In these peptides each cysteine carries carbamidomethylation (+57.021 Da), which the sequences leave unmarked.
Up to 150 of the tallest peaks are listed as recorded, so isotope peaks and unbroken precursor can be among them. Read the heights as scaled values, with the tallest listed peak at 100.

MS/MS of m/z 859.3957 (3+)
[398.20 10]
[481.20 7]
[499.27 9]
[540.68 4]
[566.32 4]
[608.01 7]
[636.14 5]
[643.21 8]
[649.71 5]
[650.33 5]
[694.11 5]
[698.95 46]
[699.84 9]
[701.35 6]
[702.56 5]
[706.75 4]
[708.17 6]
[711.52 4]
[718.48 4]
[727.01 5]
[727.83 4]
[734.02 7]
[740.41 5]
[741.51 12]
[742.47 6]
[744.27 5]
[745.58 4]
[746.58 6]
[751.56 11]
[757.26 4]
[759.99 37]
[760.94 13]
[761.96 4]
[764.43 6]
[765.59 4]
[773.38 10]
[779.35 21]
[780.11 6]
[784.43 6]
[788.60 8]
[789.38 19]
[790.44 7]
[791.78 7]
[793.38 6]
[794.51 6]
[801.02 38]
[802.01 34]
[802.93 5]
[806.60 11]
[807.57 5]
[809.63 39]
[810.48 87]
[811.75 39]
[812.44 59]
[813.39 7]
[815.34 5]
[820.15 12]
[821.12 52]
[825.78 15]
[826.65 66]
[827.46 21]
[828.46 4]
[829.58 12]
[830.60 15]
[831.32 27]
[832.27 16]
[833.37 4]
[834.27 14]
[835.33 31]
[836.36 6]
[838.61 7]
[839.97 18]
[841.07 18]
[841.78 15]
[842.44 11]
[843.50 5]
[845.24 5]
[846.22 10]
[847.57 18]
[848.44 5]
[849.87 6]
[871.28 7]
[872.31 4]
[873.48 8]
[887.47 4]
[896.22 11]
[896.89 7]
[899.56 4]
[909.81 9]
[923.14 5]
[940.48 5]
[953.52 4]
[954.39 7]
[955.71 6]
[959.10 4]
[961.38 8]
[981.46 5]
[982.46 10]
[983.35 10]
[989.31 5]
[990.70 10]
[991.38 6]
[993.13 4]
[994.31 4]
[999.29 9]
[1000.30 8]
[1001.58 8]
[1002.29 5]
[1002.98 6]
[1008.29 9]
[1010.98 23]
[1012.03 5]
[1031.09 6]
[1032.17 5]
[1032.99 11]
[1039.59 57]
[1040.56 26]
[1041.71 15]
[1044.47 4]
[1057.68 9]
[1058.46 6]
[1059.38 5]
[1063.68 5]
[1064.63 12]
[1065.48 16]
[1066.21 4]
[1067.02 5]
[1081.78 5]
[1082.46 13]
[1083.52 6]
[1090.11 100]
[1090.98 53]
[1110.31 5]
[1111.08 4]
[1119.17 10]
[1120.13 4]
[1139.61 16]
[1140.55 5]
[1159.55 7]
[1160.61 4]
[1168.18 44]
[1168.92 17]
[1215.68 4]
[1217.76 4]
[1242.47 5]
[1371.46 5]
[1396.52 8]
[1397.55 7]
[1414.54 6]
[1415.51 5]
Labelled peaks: b5 at 398.20 | b6 at 499.27 | y12^2+ at 698.95 | b16-H3PO4^2+ or y20^3+ at 759.99 | y13^2+ at 789.38 | y22^3+ at 812.44 | precursor-H3PO4^3+ at 826.65 | y7 at 831.32 | y7 isotope at 832.27 | y14^2+ at 839.97 | y15-H3PO4^2+ at 847.57 | b11-NH3 at 982.46 | y18-H3PO4^2+ or y9-H3PO4 at 990.70 | y17^2+ at 1010.98 | y18^2+ at 1039.59 | b12-H3PO4 at 1082.46 | b12-H3PO4 isotope at 1083.52 | y19^2+ at 1090.11 | y21-H3PO4^2+ at 1119.17 | y20^2+ at 1139.61 | y21^2+ at 1168.18
Likeliest peptide: AAVGVTGNDITT[Phospho]PPNKEPPPS[Phospho]PEK
Confidence in the match: 0.98
Mods: phosphorylation on T12 and phosphorylation on S21
Monoisotopic mass: 2575.1608 Da
Precursor mass error: +1.7 ppm
Matched intensity: 33%
Cleavages seen: 10 of 23
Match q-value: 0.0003
From protein: Microtubule-associated protein 4 (Map4, P27546)
Location: 647-670
Neutral mass: 2575.165 Da
Stretches of unproven order: N8-I10, P13-E17, P18-K24

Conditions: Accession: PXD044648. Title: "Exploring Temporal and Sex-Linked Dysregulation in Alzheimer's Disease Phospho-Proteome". This one is from Mus musculus. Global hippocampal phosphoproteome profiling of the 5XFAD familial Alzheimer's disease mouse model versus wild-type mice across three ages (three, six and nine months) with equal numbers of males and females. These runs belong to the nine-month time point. Recorded for this sample: material: hippocampus; time: 9 months of age; extract: TiO2-enriched phosphopeptides. Digested with trypsin. MS instrument: LTQ Orbitrap Elite | fragmentation: CID. MS2 resolution: low (0.5 m/z tolerance).